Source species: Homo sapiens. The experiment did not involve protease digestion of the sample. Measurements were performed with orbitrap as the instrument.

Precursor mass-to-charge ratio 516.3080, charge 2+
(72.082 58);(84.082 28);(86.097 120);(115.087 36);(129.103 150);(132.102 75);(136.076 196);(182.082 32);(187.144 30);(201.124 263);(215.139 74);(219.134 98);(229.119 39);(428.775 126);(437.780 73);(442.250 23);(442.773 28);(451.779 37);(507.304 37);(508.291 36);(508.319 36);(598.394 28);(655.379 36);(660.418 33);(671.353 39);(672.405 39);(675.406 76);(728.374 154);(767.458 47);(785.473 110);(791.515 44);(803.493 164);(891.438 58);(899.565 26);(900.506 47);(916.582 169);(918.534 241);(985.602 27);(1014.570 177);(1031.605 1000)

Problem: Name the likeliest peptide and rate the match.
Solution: DLKKITNSL
Chance of being right: 0.98

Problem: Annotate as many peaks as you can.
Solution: 1031.605 p | 201.124 a2 | 916.582 y8 | 803.493 y7 | 86.097 L/I immonium | 219.134 y2 | 675.406 y6 | 132.102 y1 | 900.506 b8 | 229.119 b2 | 507.304 p-18^2+ | 84.082 K-17 immonium | 598.394 b5 | 899.565 y8-17 | 442.250 b8-17^2+
Another precursor seems to contribute: AAYGYGIRY, 2+, precursor 517.26. Ions: 182.082 y1 | 508.291 y4 | 671.353 y5 | 728.374 y6 | 891.438 y7